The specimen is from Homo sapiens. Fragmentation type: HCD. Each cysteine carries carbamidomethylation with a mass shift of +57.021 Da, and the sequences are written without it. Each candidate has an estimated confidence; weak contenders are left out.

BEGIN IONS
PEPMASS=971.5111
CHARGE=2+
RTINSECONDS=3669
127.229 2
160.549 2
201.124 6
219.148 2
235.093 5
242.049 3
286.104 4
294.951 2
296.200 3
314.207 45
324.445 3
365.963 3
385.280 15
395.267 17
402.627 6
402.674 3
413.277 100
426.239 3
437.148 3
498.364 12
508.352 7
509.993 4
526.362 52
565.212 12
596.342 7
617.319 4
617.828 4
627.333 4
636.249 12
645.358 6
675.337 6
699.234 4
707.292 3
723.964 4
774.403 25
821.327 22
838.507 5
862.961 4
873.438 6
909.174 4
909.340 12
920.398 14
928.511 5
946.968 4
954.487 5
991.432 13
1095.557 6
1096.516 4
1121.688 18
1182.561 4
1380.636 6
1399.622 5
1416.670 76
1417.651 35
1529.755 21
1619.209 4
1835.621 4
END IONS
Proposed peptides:
- SLLVIPNTLAVNAAQDSTD: 0.99
Chemical formula: C83H140N22O31 | Share of listed intensity explained: 71% | Backbone bonds with an ion: 13 of 18 | Species: Homo sapiens | Measured neutral mass: 1941.008 Da | Order not shown by the fragments: S1-L2, P6-T8, D16-S17, T18-D19
Peak labels:
y2+ +TD: 235.093
y4+ +DS: 437.148
y5+ +Q: 565.212
y6+ +A: 636.249
y7+ +A: 707.292
y8+ +N: 821.327
y9+ +V: 920.398
y10+ +A: 991.432
y14+: 1416.670
y15+ +I: 1529.755
b2+ +SL: 201.124
b3+ +L: 314.207
b4+ +V: 413.277
b5+ +I: 526.362
b8+ +PNT: 838.507
b11+ +LAV: 1121.688
y14-NH3+: 1399.622
b3-H2O+: 296.200
b4-H2O+: 395.267
b5-H2O+: 508.352
a4+: 385.280
a5+: 498.364
internal-IPNT: 426.239
internal-PNTLAV: 596.342